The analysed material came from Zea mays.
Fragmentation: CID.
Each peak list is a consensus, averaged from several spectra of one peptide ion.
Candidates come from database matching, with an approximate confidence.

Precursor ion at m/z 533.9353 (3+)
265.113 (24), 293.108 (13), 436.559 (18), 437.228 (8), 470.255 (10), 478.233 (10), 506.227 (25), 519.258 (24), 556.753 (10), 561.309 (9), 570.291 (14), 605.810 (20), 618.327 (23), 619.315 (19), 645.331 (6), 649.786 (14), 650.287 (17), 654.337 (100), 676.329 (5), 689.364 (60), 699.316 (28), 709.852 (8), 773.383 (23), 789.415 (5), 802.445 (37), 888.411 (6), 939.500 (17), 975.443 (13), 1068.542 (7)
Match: YEPAAEHLAVSAWR [secure, 99%]
Chemical formula: C73H106N20O21
Calculated mass: 1598.7841 Da
Ion assignments:
265.113 24 a2
293.108 13 b2
436.559 18 y12^3
437.228 8 unknown
470.255 10 y8^2
478.233 10 unknown
506.227 25 internal-PAAEH
519.258 24 y4
556.753 10 unknown
561.309 9 unknown
570.291 14 y10^2
605.810 20 y11^2
618.327 23 y5
619.315 19 internal-PAAEHL
645.331 6 y12-H2O^2
649.786 14 unknown
650.287 17 unknown
654.337 100 y12^2
676.329 5 unknown
689.364 60 y6
699.316 28 unknown
709.852 8 y13-H2O^2
773.383 23 unknown
789.415 5 unknown
802.445 37 y7
888.411 6 unknown
939.500 17 y8
975.443 13 unknown
1068.542 7 y9